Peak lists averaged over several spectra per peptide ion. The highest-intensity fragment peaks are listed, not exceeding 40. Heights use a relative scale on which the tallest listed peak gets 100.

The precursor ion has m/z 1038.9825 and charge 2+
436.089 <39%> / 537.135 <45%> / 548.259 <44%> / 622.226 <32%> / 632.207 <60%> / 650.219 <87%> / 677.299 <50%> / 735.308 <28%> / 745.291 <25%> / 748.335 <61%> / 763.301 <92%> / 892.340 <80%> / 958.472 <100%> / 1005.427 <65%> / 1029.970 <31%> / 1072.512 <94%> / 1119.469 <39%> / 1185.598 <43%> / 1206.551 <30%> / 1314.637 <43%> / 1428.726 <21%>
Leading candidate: C(+57.02)DC(+57.02)TLLEINPLAETADNK [99%]
Intensity explained: 95% | Bonds covered: 10 of 17
Peak annotations:
436.089 <39%> (b(3)) / 537.135 <45%> (b(4)) / 548.259 <44%> (y(5)) / 622.226 <32%> (a(5)) / 632.207 <60%> (b(5)-18) / 650.219 <87%> (b(5)) / 677.299 <50%> (y(6)) / 735.308 <28%> (a(6)) / 745.291 <25%> (b(6)-18) / 748.335 <61%> (y(7)) / 763.301 <92%> (b(6)) / 892.340 <80%> (b(7)) / 958.472 <100%> (y(9)) / 1005.427 <65%> (b(8)) / 1029.970 <31%> (p-18^2) / 1072.512 <94%> (y(10)) / 1119.469 <39%> (b(9)) / 1185.598 <43%> (y(11)) / 1206.551 <30%> (unknown) / 1314.637 <43%> (y(12)) / 1428.726 <21%> (unknown)

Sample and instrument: Origin (species): Zea mays. Fragment ions were generated by CID.